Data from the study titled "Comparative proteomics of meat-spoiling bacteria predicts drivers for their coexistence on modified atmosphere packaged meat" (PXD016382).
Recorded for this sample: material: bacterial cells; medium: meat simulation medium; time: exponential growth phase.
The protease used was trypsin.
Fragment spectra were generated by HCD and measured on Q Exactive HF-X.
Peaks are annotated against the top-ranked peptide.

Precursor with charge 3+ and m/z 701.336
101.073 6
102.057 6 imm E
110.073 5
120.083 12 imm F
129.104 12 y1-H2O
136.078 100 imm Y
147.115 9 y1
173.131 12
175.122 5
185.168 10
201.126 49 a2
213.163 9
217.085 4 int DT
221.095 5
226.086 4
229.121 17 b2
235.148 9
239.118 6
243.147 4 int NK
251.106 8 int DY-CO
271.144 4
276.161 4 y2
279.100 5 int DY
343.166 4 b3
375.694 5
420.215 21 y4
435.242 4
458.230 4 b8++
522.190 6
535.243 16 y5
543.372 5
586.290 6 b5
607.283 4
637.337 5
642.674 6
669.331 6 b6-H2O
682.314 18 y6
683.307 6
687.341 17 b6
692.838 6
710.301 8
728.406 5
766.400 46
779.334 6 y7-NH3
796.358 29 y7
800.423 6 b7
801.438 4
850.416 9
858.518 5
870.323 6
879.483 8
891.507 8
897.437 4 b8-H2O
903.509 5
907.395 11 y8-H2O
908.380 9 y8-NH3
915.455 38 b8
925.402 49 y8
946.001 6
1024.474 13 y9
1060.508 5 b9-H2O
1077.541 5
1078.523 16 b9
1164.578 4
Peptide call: DINKDTIDYVENFDGSEK
Conf.: 99%
Mods: none
Formula: C90H136N22O36
Monoisotopic mass: 2100.9488 Da
Explained intensity: 68%
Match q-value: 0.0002
Organism: Brochothrix thermosphacta
Measured neutral mass: 2100.986 Da